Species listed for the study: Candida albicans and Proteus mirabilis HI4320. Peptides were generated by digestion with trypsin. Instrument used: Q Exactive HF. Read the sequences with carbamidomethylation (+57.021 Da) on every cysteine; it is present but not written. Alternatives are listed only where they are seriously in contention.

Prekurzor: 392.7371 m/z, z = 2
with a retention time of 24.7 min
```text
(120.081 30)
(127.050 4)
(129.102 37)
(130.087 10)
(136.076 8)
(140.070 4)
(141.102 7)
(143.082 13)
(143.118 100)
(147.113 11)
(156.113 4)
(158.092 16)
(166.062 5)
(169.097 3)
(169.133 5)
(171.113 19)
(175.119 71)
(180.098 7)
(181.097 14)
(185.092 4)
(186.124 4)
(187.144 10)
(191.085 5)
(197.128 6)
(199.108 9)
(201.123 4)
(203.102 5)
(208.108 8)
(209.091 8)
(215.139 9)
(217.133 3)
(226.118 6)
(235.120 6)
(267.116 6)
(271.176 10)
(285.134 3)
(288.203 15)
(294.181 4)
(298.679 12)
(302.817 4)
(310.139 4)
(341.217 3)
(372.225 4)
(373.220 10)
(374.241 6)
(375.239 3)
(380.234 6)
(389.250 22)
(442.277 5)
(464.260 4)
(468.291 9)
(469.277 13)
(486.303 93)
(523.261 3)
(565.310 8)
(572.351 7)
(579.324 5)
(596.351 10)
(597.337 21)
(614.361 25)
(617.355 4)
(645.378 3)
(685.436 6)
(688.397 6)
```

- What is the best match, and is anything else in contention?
  1) GIQPTLR: almost certain, 99%

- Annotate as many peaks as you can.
  m/z 175.12: y(1)
m/z 288.20: y(2)
m/z 389.25: y(3)
m/z 486.30: y(4)
m/z 614.36: y(5)
m/z 171.11: b(2)
m/z 158.09: y(1)-NH3
m/z 372.23: y(3)-NH3
m/z 468.29: y(4)-H2O
m/z 469.28: y(4)-NH3
m/z 596.35: y(5)-H2O
m/z 597.34: y(5)-NH3
m/z 298.68: y(5)-H2O++
m/z 143.12: a(2)
m/z 271.18: a(3)
m/z 181.10: int. PT-H2O
m/z 187.14: int. TL-CO
m/z 197.13: int. TL-H2O
m/z 199.11: int. PT
m/z 215.14: int. TL
m/z 226.12: int. QP

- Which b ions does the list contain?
  b2.

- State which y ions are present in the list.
  y1, y2, y3, y4 and y5.

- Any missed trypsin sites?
  No.

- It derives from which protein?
  LysR-family transcriptional regulator (leuO, B4F123, Proteus mirabilis), residues 75 to 81.